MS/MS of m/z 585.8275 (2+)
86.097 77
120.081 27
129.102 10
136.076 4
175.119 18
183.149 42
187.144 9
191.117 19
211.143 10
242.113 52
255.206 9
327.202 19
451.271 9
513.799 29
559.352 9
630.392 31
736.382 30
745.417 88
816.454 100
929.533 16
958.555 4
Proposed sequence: SGPLADATAVLR (confidence 99%)
Formula: C50H87N15O17
Calculated monoisotopic mass: 1169.6404 Da
Intensity explained: 77%
Species: Pseudomonas putida
Neutral mass: 1169.640 Da
Order not fixed by the main ion series: S1-G2, T8-L11
Fragment assignments:
immonium L/I 86.097
y1 175.119
int(PL-CO) 183.149
int(PL) 211.143
b3 242.113
y10²⁺ 513.799
y5 559.352
y6 630.392
y7 745.417
y8 816.454
y9 929.533

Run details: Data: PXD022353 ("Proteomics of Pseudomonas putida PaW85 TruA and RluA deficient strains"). Sample species: Pseudomonas putida KT2440. Experimental condition: strain: PaW85 (KT2440 isogenic); material: whole cells; genotype: wild type; medium: M9 glucose + casamino acids; time: mid-log phase. The proteins had been digested by trypsin. Data were collected on LTQ Orbitrap XL.